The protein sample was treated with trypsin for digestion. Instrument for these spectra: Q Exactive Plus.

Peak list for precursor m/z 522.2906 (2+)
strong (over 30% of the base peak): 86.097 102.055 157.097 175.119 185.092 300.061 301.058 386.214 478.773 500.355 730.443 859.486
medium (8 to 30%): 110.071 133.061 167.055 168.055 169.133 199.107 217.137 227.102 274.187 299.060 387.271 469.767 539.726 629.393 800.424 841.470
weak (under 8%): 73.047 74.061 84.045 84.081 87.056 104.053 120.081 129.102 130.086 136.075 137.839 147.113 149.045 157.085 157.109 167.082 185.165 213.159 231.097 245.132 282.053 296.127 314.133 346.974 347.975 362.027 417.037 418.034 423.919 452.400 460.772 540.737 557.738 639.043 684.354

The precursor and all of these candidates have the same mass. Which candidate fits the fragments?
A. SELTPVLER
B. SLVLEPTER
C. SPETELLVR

Which one? C, SPETELLVR. b and y ions matched in the spectrum: 2 for A, 2 for B and 10 for C.

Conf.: firm
Peak assignments: y1 = 175.119, y2 = 274.187, y3 = 387.271, y4 = 500.355, y5 = 629.393, y6 = 730.443, y7 = 859.486, y8++ = 478.773, b2 = 185.092, b3 = 314.133, y1-H2O = 157.109, y7-H2O = 841.470, y8-H2O++ = 469.767, b2-H2O = 167.082, b3-H2O = 296.127, a2 = 157.097, internal LV-CO = 185.165, internal PE-CO = 199.107, internal LV = 213.159, internal PE = 227.102, internal ET = 231.097, imm T = 74.061, imm E-H2O = 84.045, imm L/I = 86.097, imm E = 102.055